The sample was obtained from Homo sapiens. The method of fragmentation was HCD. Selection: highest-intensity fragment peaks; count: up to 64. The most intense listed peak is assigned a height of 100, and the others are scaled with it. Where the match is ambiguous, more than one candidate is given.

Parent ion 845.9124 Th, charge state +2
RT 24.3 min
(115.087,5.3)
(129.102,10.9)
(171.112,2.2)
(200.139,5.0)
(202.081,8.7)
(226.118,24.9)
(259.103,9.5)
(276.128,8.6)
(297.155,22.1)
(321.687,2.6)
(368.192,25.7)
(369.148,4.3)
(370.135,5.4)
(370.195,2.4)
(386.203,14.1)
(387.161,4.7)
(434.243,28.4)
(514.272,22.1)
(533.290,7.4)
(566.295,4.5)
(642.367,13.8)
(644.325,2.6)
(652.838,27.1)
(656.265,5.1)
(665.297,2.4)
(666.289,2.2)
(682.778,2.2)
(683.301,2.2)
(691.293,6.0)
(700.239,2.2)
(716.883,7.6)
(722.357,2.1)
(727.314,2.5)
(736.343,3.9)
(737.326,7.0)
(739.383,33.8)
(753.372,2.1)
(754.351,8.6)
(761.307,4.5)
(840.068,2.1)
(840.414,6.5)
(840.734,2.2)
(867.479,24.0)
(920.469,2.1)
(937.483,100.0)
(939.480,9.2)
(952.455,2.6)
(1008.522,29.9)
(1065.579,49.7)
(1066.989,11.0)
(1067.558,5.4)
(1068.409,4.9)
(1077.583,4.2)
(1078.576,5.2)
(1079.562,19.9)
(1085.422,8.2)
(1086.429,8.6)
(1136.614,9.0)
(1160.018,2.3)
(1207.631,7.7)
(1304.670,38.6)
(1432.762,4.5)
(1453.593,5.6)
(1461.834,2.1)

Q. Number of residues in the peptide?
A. Number of residues: 17.

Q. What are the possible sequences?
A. {"SNGQPQAAPTPGAPQNR": "secure"}

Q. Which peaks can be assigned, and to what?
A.
b(2)+	202.081
int. QP	226.118
b(3)+	259.103
int. PQA	297.155
int. PQAA	368.192
b(4)-H2O+	369.148
b(4)-NH3+	370.135
b(4)+	387.161
y(4)+	514.272
int. PQAAPT	566.295
y(13)-NH3++	644.325
y(13)++	652.838
b(7)-H2O+	665.297
b(7)-NH3+	666.289
b(7)+	683.301
y(7)-NH3+	722.357
b(8)-H2O+	736.343
b(8)-NH3+	737.326
y(7)+	739.383
b(8)+	754.351
y(9)-NH3+	920.469
y(9)+	937.483
b(10)+	952.455
y(10)+	1008.522
y(11)+	1079.562
y(12)+	1207.631
y(13)+	1304.670

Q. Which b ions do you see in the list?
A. b2, b3, b4, b7, b8 and b10.

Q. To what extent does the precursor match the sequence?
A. -4.8 ppm, based on a calculated m/z of 845.9164.

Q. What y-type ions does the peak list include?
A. y4, y7, y9, y10, y11, y12 and y13.